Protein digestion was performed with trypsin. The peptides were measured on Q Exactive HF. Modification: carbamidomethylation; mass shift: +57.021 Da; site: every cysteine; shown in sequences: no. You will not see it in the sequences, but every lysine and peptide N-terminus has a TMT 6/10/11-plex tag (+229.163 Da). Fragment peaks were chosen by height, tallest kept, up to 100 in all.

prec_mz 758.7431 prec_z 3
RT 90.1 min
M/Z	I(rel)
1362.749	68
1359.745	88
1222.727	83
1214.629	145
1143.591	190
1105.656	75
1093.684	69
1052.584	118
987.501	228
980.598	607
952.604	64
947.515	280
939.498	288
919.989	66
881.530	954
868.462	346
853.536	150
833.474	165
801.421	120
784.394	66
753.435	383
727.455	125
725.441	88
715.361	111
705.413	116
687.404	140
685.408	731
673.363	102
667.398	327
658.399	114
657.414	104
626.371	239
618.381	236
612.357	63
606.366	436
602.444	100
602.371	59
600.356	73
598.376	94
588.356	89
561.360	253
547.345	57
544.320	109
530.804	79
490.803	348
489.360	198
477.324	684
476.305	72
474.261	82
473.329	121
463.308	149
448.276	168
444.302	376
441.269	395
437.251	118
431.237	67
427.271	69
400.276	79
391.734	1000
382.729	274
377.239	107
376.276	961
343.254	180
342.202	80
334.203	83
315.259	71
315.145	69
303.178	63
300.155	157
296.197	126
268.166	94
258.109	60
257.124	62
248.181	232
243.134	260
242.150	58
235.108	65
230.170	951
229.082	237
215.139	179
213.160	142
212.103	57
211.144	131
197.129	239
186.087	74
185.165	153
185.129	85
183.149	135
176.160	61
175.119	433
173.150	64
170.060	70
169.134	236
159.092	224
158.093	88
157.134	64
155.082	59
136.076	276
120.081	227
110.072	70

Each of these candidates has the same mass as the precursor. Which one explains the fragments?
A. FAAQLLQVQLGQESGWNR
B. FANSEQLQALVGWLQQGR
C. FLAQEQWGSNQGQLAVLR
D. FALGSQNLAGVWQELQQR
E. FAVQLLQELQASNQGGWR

Choose D, FALGSQNLAGVWQELQQR.

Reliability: 99%
Peaks accounted for:
imm. F	120.08
y1-NH3	158.09
imm. W	159.09
y1	175.12
tag ion	230.17
y2	303.18
b1	377.24
y3	431.24
b2	448.28
y4	544.32
b3	561.36
b4	618.38
y5	673.36
b5-H2O	687.40
b5	705.41
y6-NH3	784.39
y6	801.42
b6	833.47
b7	947.52
y7	987.50
y9	1143.59
y10	1214.63
Likely also present: ITPGSPVVIELADFETK, charge 3, m/z 758.77; its peaks: y1 376.28, b2 444.30, y2 477.32, b4 598.38, y3 606.37, b5 685.41, y4 753.44, y5 868.46, b7 881.53, y6 939.50, b8 980.60, y7 1052.58, b9 1093.68, b10 1222.73